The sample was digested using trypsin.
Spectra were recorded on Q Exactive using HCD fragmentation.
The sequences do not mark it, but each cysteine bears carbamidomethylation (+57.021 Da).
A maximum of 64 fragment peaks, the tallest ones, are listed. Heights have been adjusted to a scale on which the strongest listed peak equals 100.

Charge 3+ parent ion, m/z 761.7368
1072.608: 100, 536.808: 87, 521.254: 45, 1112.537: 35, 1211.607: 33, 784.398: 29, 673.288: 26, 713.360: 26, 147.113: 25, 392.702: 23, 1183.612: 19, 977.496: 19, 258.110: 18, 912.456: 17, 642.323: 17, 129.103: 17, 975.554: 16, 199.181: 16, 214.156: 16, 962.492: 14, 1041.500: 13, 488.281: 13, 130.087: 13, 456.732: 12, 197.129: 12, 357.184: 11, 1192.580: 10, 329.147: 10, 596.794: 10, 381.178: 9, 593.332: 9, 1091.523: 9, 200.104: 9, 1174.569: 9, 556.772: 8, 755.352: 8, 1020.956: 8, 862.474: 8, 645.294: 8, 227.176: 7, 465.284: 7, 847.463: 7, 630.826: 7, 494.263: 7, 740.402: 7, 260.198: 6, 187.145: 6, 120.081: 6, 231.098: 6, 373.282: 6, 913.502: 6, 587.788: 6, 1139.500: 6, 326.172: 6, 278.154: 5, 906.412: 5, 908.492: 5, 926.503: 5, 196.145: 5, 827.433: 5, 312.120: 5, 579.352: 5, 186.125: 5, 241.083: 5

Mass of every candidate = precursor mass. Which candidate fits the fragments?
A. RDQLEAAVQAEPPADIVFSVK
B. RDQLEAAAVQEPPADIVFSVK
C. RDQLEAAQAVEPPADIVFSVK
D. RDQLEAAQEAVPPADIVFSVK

D fits best.

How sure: firm
Peak identities: 120.081 imm(F) | 129.103 y1-H2O | 130.087 y1-NH3 | 147.113 y1 | 197.129 int. VP | 200.104 int. AQ | 258.110 int. QE | 329.147 int. AQE | 357.184 b6++ | 381.178 int. PPAD | 392.702 b7++ | 456.732 b8++ | 488.281 y9++ | 494.263 int. PPADI | 521.254 b9++ | 536.808 y10++ | 556.772 b10++ | 579.352 y5 | 593.332 int. PPADIV | 642.323 b5 | 713.360 b6 | 784.398 b7 | 912.456 b8 | 975.554 y9 | 1041.500 b9 | 1072.608 y10 | 1112.537 b10 | 1183.612 a11 | 1211.607 b11